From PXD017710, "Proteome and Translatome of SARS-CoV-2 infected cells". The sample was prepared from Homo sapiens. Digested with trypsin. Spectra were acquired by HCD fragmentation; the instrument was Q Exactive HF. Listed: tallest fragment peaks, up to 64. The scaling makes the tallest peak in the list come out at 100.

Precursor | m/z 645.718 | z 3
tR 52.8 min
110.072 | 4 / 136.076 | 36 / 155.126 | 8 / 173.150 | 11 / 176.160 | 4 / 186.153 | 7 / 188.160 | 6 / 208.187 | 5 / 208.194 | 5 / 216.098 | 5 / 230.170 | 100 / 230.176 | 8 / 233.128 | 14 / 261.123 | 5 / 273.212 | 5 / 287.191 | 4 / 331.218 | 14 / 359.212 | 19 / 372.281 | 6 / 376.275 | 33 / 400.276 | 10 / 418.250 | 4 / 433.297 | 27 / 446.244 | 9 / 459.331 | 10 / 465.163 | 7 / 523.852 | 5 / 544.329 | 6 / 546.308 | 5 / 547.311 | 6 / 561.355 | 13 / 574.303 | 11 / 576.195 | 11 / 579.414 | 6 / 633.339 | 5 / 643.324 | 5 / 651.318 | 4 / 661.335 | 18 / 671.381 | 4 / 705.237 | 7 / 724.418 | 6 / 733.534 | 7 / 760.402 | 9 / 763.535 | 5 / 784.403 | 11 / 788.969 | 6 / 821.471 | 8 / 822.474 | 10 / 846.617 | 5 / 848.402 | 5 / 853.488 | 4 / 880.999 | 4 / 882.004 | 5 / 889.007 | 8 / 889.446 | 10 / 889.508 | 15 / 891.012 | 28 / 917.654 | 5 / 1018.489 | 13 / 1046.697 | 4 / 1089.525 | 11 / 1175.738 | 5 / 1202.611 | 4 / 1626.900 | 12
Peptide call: (tmt)-ESQSVEEALK(tmt)K(tmt)
How sure: firm, 99%
Modifications: a TMT 6/10/11-plex tag on the N-terminus, a TMT 6/10/11-plex tag on K10 and a TMT 6/10/11-plex tag on K11
Theoretical neutral mass: 1934.1293 Da
Backbone bonds with an ion: 10 of 10
Protein: GMP synthase [glutamine-hydrolyzing] (GMPS, P49915)
Location: 279-289
Protein's organism: Homo sapiens
Explained peaks: cleaved tag (230.17), a1 (331.22), b1 (359.21), y1 (376.28), a2 (418.25), b2 (446.24), y4²⁺ (459.33), y5²⁺ (523.85), a3 (546.31), b3 (574.30), a4 (633.34), b4-H2O (643.32), b4 (661.34), y2 (733.53), b5 (760.40), y10²⁺ (788.97), y3 (846.62), b6 (889.45), y4 (917.65), b7 (1018.49), y5 (1046.70), b8 (1089.53), y6 (1175.74), b9 (1202.61)